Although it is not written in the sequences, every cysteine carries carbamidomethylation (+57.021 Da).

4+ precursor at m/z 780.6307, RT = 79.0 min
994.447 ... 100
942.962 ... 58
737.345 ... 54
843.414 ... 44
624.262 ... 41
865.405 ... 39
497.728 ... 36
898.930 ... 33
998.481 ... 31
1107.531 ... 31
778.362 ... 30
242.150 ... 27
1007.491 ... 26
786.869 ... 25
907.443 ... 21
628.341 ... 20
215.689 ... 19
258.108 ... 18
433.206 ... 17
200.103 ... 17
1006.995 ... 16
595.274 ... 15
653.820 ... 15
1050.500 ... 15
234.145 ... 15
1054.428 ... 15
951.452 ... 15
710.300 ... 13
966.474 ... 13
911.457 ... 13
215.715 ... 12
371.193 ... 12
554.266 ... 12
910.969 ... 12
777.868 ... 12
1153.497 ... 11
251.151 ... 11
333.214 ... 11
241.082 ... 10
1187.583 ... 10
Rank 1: LHDEEIQELQAQIQEQHVQIDM(+15.99)DVSK (0.99)
Mods: oxidation on M22
Molecular formula: C131H211N37O49S
Monoisotopic mass: 3118.4877 Da
Bonds covered: 16 of 25
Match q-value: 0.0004
Neutral mass: 3118.494 Da
What each peak is: 200.103: int QA, 234.145: y2+, 242.150: int IQ, 251.151: b2+, 258.108: int QE, 333.214: y3+, 371.193: int EIQ, 433.206: b7++, 497.728: b8++, 554.266: b9++, 595.274: y5+, 624.262: b5+, 653.820: b11++, 710.300: y6+, 737.345: b6+, 777.868: y13-H2O++, 778.362: y13-NH3++, 786.869: y13++, 843.414: y14++, 865.405: b7+, 898.930: y15-NH3++, 907.443: y15++, 942.962: y16++, 951.452: y8+, 994.447: b8+, 998.481: y17-NH3++, 1006.995: y17++, 1007.491: y17++ M+1, 1107.531: b9+, 1187.583: y10+

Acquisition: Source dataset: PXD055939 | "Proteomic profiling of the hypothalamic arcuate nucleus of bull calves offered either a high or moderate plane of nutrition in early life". Source species: Bos taurus. The study asks how a high versus moderate plane of nutrition from 2 to 12 weeks of age affects the proteome of the hypothalamic arcuate nucleus in dairy bull calves, in the context of earlier reproductive development. Arcuate nucleus tissue was collected at 12 weeks of age from calves in both diet groups and analysed by label-free proteomics, alongside miRNA and mRNA sequencing. Sample conditions: material: hypothalamic arcuate nucleus. Protein cleavage by trypsin. Recorded with HCD fragmentation (instrument: Q Exactive HF).